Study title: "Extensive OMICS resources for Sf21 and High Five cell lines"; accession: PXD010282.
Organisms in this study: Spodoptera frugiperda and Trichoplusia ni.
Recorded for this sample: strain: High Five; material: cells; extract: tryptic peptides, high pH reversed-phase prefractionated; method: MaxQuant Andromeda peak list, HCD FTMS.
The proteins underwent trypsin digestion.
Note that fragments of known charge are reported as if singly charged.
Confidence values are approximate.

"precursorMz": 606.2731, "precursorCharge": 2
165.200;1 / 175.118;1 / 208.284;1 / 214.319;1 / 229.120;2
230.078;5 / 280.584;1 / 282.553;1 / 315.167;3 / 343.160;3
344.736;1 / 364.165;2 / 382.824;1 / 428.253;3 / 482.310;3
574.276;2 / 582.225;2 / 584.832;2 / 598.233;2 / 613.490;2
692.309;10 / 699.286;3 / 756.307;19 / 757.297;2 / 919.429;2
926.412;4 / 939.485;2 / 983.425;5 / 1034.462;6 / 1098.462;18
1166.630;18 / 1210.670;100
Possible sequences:
#1 LN(deam)GGLGTSM(ox)GC(cam)K: firm, 99%
Modified residues: deamidation on N2, oxidation on M9 and carbamidomethylation on C11
Elemental formula: C47H82N14O19S2
Theoretical neutral mass: 1210.5322 Da
Error: -0.5 ppm
Share of listed intensity explained: 37%
Cleavages seen: 8 of 11
Residues the ladder does not order: S8-M9, G10-K12
Labelled peaks:
ion	m/z
b2	229.120
int(N(deam)GG)	230.078
a4	315.167
b4	343.160
y3	364.165
prec-CH4SO^2	574.276
y5	598.233
y7-CH4SO	692.309
y6	699.286
y7	756.307
y10-CH4SO	919.429
y9	926.412
y10	983.425
y11-CH4SO	1034.462
y11	1098.462